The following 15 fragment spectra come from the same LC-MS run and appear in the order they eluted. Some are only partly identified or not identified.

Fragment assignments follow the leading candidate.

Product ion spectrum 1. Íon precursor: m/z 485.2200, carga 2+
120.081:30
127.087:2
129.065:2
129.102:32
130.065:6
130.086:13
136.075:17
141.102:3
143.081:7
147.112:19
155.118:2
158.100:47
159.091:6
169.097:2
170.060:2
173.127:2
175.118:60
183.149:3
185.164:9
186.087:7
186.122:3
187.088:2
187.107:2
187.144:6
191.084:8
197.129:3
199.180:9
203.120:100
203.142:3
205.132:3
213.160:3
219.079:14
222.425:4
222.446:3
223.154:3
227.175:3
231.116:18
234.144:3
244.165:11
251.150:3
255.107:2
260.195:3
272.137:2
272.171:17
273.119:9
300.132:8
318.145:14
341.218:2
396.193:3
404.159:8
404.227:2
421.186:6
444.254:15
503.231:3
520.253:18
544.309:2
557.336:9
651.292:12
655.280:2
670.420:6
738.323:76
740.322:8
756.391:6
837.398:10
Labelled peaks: 203.120: a2 | 738.323: y6 | 175.118: y1 | 231.116: b2 | 520.253: y4 | 318.145: b3 | 219.079: internal SM | 651.292: y5 | 837.398: y7 | 273.119: y2-NH3 | 191.084: internal SM-CO | 404.159: y3-NH3 | 300.132: b3-H2O | 421.186: y3 | 503.231: y4-NH3 | 272.137: y2-H2O | 169.097: internal VS-H2O | 187.107: internal VS
Peptide candidates:
1. MVSMVMDR via the M+1 peak (0.99)
Modifications: none
Elemental formula: C38H69N11O12S3
Theoretical neutral mass: 967.4289 Da
Order not shown by the fragments: M6-D7

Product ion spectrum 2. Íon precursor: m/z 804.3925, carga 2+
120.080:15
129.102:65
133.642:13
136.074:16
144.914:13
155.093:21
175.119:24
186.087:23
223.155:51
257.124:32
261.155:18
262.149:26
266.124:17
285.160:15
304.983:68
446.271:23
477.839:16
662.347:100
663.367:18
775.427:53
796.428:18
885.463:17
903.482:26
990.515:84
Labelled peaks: 662.347: y6 | 990.515: y9 | 775.427: y7 | 257.124: internal AGGA | 903.482: y8 | 262.149: y2 | 175.119: y1 | 186.087: internal AN | 446.271: y4 | 885.463: y8-H2O | 285.160: b4
Peptide candidates:
1. VAGGANM[Oxidation]SQISEALSR via the M+1 peak (0.99)
Modifications: oxidation on M7
Elemental formula: C64H111N21O25S
Theoretical neutral mass: 1605.7781 Da
Order not shown by the fragments: V1-G4, A5-M7, S11-E12, A13-L14

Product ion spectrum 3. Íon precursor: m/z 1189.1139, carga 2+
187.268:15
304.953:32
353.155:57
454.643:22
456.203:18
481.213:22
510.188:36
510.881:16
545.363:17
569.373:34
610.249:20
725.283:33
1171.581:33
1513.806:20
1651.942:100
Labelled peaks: 1651.942: y15 | 353.155: b3 | 510.188: internal HQED | 569.373: y5 | 725.283: b6 | 481.213: b4 | 610.249: b5
Peptide candidates:
1. SQHQEDPNNTSLLTNKPALLR via the M+1 peak (0.90)
Modifications: none
Elemental formula: C100H166N32O35
Theoretical neutral mass: 2375.2193 Da
Order not shown by the fragments: S1-H3, P7-K16, P17-R21

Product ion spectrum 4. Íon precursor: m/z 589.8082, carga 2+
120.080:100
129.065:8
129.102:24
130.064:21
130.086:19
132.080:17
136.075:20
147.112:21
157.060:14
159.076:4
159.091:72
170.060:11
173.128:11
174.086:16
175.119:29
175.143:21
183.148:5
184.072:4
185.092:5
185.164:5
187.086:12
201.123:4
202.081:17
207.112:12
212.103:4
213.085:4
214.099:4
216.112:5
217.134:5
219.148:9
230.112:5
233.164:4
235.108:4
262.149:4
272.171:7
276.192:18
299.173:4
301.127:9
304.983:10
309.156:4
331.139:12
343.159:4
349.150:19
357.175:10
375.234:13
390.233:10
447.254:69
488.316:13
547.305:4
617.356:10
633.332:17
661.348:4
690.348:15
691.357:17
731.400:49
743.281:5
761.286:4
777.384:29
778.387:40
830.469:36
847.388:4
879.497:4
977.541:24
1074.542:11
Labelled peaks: 120.080: imm(F) | 731.400: y6 | 830.469: y7 | 175.119: y1 | 977.541: y8 | 349.150: b3 | 202.081: b2 | 174.086: a2 | 375.234: y3 | 488.316: y4 | 331.139: b3-H2O | 617.356: y5 | 357.175: internal NEI | 184.072: b2-H2O | 343.159: internal VNE | 262.149: y2
Peptide candidates:
1. NSFVNEIISR (0.99)
Modifications: none
Elemental formula: C51H83N15O17
Theoretical neutral mass: 1177.6091 Da
Precursor mass error: -6.2 ppm
Order not shown by the fragments: N1-S2

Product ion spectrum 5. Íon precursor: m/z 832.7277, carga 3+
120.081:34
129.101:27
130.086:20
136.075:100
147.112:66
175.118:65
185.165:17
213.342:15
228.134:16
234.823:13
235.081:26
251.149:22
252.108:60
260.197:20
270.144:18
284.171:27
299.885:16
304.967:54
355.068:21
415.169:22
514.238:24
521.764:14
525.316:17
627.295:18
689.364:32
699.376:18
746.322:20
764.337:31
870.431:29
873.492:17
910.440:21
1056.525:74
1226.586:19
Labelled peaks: 136.075: imm(Y) | 1056.525: y9 | 147.112: y1 | 252.108: b2 | 764.337: b6 | 870.431: y7 | 284.171: y2 | 129.101: y1-H2O | 235.081: b2-NH3 | 514.238: b4 | 251.149: internal LH | 415.169: b3 | 130.086: y1-NH3 | 746.322: b6-H2O | 525.316: y4
Peptide candidates:
1. NHYVSYMSSLSAVSVTEDQLHK via the M+1 peak (0.90)
Modifications: none
Elemental formula: C108H167N29O37S
Theoretical neutral mass: 2494.1798 Da
Order not shown by the fragments: N1-H2, S5-Y6, M7-V13, S14-V15, T16-D18, Q19-L20

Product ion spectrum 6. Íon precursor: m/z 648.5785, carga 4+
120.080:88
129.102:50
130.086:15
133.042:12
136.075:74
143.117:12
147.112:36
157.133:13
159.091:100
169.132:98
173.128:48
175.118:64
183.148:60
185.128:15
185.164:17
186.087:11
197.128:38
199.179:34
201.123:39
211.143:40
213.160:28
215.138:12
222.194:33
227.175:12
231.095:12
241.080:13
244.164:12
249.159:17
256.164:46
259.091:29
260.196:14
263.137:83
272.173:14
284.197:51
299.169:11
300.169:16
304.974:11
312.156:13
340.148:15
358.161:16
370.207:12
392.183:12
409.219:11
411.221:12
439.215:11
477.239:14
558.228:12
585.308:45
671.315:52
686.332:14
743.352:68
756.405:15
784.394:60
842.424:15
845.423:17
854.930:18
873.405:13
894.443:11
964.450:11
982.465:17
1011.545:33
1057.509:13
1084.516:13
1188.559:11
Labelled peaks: 120.080: imm(F) | 784.394: b7 | 671.315: b6 | 129.102: y1-H2O | 173.128: a2 | 201.123: b2 | 147.112: y1 | 1011.545: y9 | 854.930: y15 2+ | 130.086: y1-NH3 | 756.405: a7 | 260.196: y2 | 133.042: imm(C(cam)) | 894.443: y16-H2O 2+ | 409.219: b4
Peptide candidates:
1. LSHAFDLPPPLETC[Carbamidomethyl]PSESLTHLK via the M+2 peak (0.90)
Modifications: carbamidomethylation on C14
Elemental formula: C116H181N29O36S
Theoretical neutral mass: 2588.2945 Da
Order not shown by the fragments: L1-S2, H3-A4, F5-D6, P9-C14, P15-H21

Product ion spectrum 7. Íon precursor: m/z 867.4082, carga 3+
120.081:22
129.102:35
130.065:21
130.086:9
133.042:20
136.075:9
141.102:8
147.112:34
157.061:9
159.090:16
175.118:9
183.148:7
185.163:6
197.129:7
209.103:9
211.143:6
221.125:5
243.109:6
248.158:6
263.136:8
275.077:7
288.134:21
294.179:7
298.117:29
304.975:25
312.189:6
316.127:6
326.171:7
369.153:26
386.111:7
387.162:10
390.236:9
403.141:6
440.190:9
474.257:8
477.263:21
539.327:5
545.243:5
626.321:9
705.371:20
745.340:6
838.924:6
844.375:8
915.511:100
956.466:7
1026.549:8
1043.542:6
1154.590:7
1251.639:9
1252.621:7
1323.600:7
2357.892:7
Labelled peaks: 915.511: y9 | 129.102: y1-H2O | 147.112: y1 | 298.117: b2-H2O | 369.153: b3-H2O | 120.081: imm(F) | 477.263: y5 | 288.134: a2 | 705.371: y7 | 133.042: imm(C(cam)) | 159.090: imm(W) | 387.162: b3 | 440.190: b4-H2O | 390.236: y4 | 130.086: y1-NH3 | 1026.549: y10-NH3 | 326.171: internal PLD | 275.077: internal C[Carbamidomethyl]N | 1154.590: y11-NH3 | 183.148: internal PL-CO | 211.143: internal PL | 243.109: internal NQ | 316.127: b2 | 545.243: b5
Peptide candidates:
1. EWAASSTFSSVC[Carbamidomethyl]NQQPLDLSSGVK via the M+2 peak (0.90)
Modifications: carbamidomethylation on C12
Elemental formula: C111H172N30O40S
Theoretical neutral mass: 2597.2068 Da
Order not shown by the fragments: E1-W2, A4-S5, S6-Q15, P16-L17, D18-L19, S21-V23

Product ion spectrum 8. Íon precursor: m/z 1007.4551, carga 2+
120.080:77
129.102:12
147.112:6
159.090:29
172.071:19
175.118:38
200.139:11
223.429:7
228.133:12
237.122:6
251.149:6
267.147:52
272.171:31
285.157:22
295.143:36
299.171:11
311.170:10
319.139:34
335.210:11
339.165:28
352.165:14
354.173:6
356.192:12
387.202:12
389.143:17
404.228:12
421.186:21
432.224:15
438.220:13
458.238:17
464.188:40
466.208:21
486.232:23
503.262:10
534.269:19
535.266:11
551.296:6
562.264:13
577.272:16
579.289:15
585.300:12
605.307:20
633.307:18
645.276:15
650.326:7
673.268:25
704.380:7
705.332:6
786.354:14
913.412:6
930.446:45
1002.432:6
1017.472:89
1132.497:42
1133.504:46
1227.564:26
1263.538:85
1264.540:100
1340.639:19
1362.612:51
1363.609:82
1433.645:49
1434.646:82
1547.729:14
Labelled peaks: 120.080: imm(F) | 159.090: imm(W) | 1227.564: y10 | 673.268: b5 | 1340.639: y11 | 389.143: b3 | 645.276: a5 | 786.354: b6 | 562.264: y9-NH3 2+ | 129.102: y1-H2O | 147.112: y1 | 1002.432: b8
Peptide candidates:
1. SDWFHISEFQC[Carbamidomethyl]TSQLK via the M+1 peak (0.55)

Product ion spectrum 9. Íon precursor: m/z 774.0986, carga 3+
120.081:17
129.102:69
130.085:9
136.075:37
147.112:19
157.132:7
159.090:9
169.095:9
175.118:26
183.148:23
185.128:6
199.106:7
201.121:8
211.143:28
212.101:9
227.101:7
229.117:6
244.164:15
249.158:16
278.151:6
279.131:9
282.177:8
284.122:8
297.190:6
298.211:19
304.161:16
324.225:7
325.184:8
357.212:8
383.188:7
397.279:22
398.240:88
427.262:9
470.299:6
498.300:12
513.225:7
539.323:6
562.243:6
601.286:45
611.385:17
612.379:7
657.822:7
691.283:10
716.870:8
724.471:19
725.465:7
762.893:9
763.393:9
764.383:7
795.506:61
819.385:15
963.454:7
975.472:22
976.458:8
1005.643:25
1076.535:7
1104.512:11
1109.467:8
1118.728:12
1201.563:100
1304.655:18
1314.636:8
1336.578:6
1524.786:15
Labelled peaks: 1201.563: y10 | 795.506: b9 | 601.286: y10 2+ | 211.143: internal PL | 175.118: y1 | 1005.643: b11 | 183.148: internal PL-CO | 975.472: y8 | 724.471: b8 | 298.211: internal ALL | 611.385: b7 | 304.161: y2 | 1524.786: y13 | 819.385: y6 | 498.300: b6 | 1118.728: b12 | 1104.512: y9 | 691.283: y5 | 763.393: y13 2+ M+1 | 427.262: b5 | 762.893: y13 2+ | 169.095: b2-NH3 | 357.212: internal VKE | 282.177: internal LAP | 1314.636: y11 | 284.122: internal PEG | 199.106: internal PE-CO | 383.188: internal PEGV | 324.225: internal PLL | 227.101: internal PE | 657.822: y11 2+ | 157.132: internal AL-CO | 297.190: b7-H2O 2+ | 185.128: internal AL | 562.243: y4
Peptide candidates:
1. KGVAAALLAPLLPEGVKEEEER via the M+1 peak (0.99)
Modifications: none
Elemental formula: C103H175N27O33
Theoretical neutral mass: 2318.2846 Da
Order not shown by the fragments: K1-A5, P10-L11, G15-V16

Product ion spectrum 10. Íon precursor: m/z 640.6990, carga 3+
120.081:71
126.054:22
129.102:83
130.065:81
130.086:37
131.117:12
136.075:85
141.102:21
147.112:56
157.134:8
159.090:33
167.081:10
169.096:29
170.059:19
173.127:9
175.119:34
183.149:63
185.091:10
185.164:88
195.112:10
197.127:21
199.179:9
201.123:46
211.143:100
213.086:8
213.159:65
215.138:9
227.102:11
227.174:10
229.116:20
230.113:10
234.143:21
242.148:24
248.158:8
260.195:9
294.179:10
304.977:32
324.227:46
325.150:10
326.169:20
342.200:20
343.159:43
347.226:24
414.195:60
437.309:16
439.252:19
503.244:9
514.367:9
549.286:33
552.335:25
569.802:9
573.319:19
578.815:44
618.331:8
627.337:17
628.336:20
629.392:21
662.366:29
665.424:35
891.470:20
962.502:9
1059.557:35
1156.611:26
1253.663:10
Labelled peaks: 185.164: a2 | 129.102: y1-H2O | 213.159: b2 | 147.112: y1 | 324.227: internal PLL | 578.815: y11 2+ | 130.086: y1-NH3 | 665.424: b6 | 1059.557: y10 | 549.286: y5 | 662.366: y6 | 1156.611: y11 | 552.335: b5 | 347.226: y3 | 234.143: y2 | 342.200: b3 | 891.470: y8 | 326.169: internal VEP | 439.252: b4 | 627.337: y12 2+ | 1253.663: y12 | 962.502: y9 | 569.802: y11-H2O 2+ | 618.331: y12-H2O 2+
Peptide candidates:
1. IVEPLLPPPATQISDLSK via the M+2 peak (0.99)
Modifications: none
Elemental formula: C88H148N20O27
Theoretical neutral mass: 1917.0823 Da
Order not shown by the fragments: I1-V2, T11-Q12, S14-D15

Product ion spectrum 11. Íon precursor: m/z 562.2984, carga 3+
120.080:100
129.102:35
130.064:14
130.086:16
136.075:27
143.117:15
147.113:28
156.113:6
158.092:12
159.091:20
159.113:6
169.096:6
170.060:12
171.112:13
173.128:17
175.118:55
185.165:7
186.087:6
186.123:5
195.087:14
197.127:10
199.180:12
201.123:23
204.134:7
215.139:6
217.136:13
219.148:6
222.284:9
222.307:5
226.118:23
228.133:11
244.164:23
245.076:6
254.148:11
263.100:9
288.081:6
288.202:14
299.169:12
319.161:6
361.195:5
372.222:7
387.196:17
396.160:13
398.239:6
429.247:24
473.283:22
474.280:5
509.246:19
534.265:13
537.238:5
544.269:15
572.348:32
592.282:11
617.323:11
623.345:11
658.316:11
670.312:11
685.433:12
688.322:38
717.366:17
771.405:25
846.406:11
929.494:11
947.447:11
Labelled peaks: 120.080: imm(F) | 688.322: y7 | 129.102: y1-H2O | 147.113: y1 | 771.405: b8 | 429.247: y4 | 130.086: y1-NH3 | 544.269: y5 | 254.148: internal PVG | 670.312: y7-H2O | 372.222: y3
Peptide candidates:
1. LPVGGFAELIGSN[Deamidated]GPQK (0.90)
Modifications: deamidation on N13
Elemental formula: C76H121N19O24
Theoretical neutral mass: 1683.8832 Da
Precursor mass error: -5.8 ppm
Order not shown by the fragments: L1-E8, G11-S12, P15-Q16

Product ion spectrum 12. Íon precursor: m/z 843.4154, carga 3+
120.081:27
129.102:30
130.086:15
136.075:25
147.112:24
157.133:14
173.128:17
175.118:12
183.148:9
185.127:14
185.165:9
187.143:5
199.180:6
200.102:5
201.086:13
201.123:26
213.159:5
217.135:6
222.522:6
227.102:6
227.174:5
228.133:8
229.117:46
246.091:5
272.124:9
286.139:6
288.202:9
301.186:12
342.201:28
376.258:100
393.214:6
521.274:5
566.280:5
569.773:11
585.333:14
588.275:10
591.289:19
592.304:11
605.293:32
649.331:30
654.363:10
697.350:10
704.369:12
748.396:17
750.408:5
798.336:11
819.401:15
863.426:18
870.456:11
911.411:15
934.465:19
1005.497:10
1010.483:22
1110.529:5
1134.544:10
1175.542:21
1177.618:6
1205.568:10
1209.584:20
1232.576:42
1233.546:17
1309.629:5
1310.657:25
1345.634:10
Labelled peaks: 605.293: b12 2+ | 649.331: y6 | 129.102: a2 | 147.112: y1 | 1010.483: b10 | 1209.584: b12 | 934.465: y9 | 863.426: y8 | 748.396: y7 | 911.411: b9 | 130.086: y1-NH3 | 585.333: y6-CH4SO | 569.773: b11 2+ | 798.336: b8 | 592.304: y5 | 1134.544: y11 | 1005.497: y10 | 697.350: b14 2+ | 1205.568: y12 | 272.124: b3 | 228.133: internal VGA | 286.139: internal ADV | 393.214: y3 | 521.274: y4
Peptide candidates:
1. GVDSSSHQLVQALAEAADVGAQM[Oxidation]VK via the M+1 peak (0.99)
Modifications: oxidation on M23
Elemental formula: C105H175N31O39S
Theoretical neutral mass: 2526.2384 Da
Order not shown by the fragments: G1-D3, S4-Q8, M23-V24

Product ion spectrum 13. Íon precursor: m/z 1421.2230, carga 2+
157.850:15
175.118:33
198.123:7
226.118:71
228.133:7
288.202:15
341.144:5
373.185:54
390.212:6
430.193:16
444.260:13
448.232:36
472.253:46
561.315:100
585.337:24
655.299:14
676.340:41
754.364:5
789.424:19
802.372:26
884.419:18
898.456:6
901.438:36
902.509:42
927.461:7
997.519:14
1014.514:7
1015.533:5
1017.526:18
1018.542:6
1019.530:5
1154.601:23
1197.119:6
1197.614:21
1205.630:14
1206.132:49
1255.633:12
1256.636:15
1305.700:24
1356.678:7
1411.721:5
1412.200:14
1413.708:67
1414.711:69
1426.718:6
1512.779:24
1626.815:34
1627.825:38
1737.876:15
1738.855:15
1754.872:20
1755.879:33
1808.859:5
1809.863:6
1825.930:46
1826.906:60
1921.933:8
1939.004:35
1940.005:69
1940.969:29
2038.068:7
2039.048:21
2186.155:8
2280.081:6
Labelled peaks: 561.315: y4 | 226.118: internal PQ | 1414.711: y12 M+1 | 1940.005: y17 M+1 | 1413.708: y12 | 373.185: internal PQF | 1206.132: y21 2+ M+1 | 1825.930: y16 | 472.253: internal PQFV | 902.509: y7 | 676.340: y5 | 1627.825: y14 M+1 | 448.232: y3 | 901.438: b8 | 1939.004: y17 | 1626.815: y14 | 175.118: y1 | 1755.879: y15 M+1 | 802.372: b7 | 585.337: internal PQFVL | 1512.779: y13 | 1154.601: y9 | 1197.614: y21-NH3 2+ M+1 | 1754.872: y15 | 789.424: y6 | 884.419: b8-NH3 | 1017.526: y8 | 430.193: b4 | 288.202: y2 | 1256.636: y10 M+1 | 1737.876: y15-NH3 | 1205.630: y21 2+ | 655.299: b6 | 1255.633: y10 | 2038.068: y18 | 1014.514: b9 | 228.133: b2 | 198.123: internal PQ-CO | 1356.678: y11 | 1197.119: y21-NH3 2+ | 1426.718: b13 | 1411.721: prec-NH3 2+ | 341.144: internal DPQ | 1019.530: y18 2+
Peptide candidates:
1. LNSDPQFVLAQNVGTTHDLLDIC[Carbamidomethyl]LR via the M+2 peak (0.99)
Modifications: carbamidomethylation on C23
Elemental formula: C123H199N35O40S
Theoretical neutral mass: 2838.4334 Da
Order not shown by the fragments: L1-N2, S3-D4, P5-Q6

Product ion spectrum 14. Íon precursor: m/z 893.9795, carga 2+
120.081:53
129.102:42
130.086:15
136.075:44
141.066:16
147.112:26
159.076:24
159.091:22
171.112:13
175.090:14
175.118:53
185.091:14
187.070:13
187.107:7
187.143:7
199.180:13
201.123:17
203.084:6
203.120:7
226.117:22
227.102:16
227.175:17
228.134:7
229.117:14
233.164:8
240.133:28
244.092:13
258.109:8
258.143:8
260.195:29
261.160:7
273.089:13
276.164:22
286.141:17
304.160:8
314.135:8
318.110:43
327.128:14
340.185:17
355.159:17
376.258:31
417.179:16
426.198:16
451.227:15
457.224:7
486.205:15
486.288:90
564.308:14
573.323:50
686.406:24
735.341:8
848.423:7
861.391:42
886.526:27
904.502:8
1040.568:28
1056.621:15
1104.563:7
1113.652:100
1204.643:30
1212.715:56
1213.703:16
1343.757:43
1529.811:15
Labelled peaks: 1113.652: y11 | 486.288: y4 | 1212.715: y12 | 573.323: y5 | 318.110: internal N[Deamidated]AM | 1343.757: y13 | 129.102: y1-H2O | 260.195: y2 | 240.133: b3-H2O | 886.526: y8 | 147.112: y1 | 159.076: b2 | 686.406: y6 | 355.159: b4-H2O | 286.141: internal VN[Deamidated]A | 201.123: internal LS | 227.175: internal LL | 340.185: internal PEL | 426.198: b5-H2O | 227.102: internal PE | 417.179: internal VN[Deamidated]AM | 141.066: b2-H2O | 1529.811: y15 | 1056.621: y10 | 130.086: y1-NH3 | 175.090: internal AM-CO | 185.091: internal SP | 199.180: internal LL-CO | 171.112: internal GL | 187.070: internal N[Deamidated]A | 258.143: b3 | 314.135: internal SPE | 187.107: internal SV | 228.134: internal GGL | 203.084: internal AM
Peptide candidates:
1. ASVN[Deamidated]AMVGGLSLLSPELK (0.98)
Modifications: deamidation on N4
Elemental formula: C78H135N19O26S
Theoretical neutral mass: 1785.9546 Da
Precursor mass error: -5.7 ppm
Order not shown by the fragments: A1-S2, N4-A5, G9-L10, S11-L12, P15-E16

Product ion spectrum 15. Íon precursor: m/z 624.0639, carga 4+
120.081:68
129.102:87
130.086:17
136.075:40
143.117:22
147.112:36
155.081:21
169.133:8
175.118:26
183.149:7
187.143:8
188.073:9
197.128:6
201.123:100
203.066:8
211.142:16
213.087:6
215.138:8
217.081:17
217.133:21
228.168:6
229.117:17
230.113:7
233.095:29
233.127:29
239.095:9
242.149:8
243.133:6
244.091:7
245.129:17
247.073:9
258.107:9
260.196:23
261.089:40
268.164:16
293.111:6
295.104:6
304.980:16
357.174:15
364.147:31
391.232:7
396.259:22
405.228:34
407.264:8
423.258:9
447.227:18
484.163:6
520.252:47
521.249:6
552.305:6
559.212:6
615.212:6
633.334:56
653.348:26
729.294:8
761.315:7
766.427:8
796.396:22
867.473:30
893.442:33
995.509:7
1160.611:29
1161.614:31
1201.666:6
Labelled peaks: 201.123: a2 | 633.334: y5 | 520.252: y4 | 136.075: imm(Y) | 405.228: y3 | 893.442: y7 | 1161.614: y10 M+1 | 1160.611: y10 | 175.118: y1 | 796.396: y6 | 396.259: internal KPGL | 447.227: y7 2+ | 229.117: b2 | 268.164: internal PGL | 357.174: b3 | 258.107: internal EGA | 729.294: b7 | 244.091: internal GAD
Peptide candidates:
1. DIQEGADMLMVKPGLPYLDMVR via the M+2 peak (0.90)
Modifications: none
Elemental formula: C109H179N27O33S3
Theoretical neutral mass: 2490.2321 Da
Order not shown by the fragments: D1-I2, E4-D7, M8-K12, P13-L15, M20-V21

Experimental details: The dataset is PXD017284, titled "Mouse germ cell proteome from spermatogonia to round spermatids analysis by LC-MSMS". In terms of species, the sample is from Mus musculus. Sample conditions: material: male germ cells; fraction: fraction 3. The proteins were cleaved with trypsin. Note that the data were acquired on Q Exactive HF with HCD fragmentation.